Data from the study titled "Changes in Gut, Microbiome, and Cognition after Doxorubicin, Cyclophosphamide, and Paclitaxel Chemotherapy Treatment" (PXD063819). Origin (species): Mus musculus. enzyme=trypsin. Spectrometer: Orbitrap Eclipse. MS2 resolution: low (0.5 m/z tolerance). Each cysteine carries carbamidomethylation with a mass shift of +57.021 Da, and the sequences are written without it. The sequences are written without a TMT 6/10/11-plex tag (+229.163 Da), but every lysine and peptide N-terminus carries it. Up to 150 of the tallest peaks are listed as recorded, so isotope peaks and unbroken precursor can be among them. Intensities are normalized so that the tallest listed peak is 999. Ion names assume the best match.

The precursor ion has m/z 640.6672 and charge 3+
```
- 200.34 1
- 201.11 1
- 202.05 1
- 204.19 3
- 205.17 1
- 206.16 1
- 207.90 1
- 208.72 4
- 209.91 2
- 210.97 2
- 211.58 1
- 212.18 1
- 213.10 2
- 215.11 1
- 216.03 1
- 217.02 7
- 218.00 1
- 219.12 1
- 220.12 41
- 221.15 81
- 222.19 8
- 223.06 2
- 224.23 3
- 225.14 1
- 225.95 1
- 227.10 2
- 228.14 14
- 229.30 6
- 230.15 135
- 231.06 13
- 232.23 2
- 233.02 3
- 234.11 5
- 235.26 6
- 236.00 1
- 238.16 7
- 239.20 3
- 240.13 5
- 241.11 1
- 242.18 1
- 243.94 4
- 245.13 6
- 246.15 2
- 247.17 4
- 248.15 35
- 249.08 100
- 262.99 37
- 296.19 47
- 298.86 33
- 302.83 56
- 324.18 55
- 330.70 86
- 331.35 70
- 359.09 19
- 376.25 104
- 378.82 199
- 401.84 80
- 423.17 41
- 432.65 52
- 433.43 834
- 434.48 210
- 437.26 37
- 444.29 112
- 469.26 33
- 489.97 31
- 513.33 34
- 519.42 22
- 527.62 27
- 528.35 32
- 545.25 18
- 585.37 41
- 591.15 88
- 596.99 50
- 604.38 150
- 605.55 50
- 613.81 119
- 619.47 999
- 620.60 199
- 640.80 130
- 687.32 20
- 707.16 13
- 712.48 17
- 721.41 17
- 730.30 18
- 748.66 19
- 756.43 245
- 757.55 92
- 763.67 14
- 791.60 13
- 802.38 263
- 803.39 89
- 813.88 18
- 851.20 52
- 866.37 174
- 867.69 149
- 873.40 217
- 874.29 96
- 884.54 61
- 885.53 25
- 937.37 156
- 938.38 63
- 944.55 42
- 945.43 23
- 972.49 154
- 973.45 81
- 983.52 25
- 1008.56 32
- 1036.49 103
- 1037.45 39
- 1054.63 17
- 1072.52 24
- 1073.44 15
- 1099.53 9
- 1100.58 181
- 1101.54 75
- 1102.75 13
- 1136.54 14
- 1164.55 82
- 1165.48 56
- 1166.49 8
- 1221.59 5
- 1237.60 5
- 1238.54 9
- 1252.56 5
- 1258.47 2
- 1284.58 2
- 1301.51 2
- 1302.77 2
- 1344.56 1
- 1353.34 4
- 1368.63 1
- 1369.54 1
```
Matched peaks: y1+ +K = 376.25; y2+ +G = 433.43; y3+ +W = 619.47; y4+ +H = 756.43; y4++ = 378.82; y5+ +Q = 884.54; y6+ +V = 983.52; y8++ +DA = 585.37; b1+ +T = 331.35; b2+ +L = 444.29; b3+ +C = 604.38; b5+ +M(ox)D = 866.37; b6+ +A = 937.37; b6++ = 469.26; b7+ +V = 1036.49; b8+ +Q = 1164.55; y2+ iso1 = 434.48; b3+ iso1 = 605.55; y3+ iso1 = 620.60; y4+ iso1 = 757.55; y5+ iso1 = 885.53; b6+ iso1 = 938.38; b7+ iso1 = 1037.45; b8+ iso1 = 1165.48
Ranked matches: {"TLCM(ox)DAVQHWGK": "confident, 99%"}
Modified residues: oxidation on M4
Calculated monoisotopic mass: 1918.9799 Da
Mass error: -0.1 ppm
Share of listed intensity explained: 55%
Cleavages seen: 11 of 11
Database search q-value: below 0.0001
Species: Mus musculus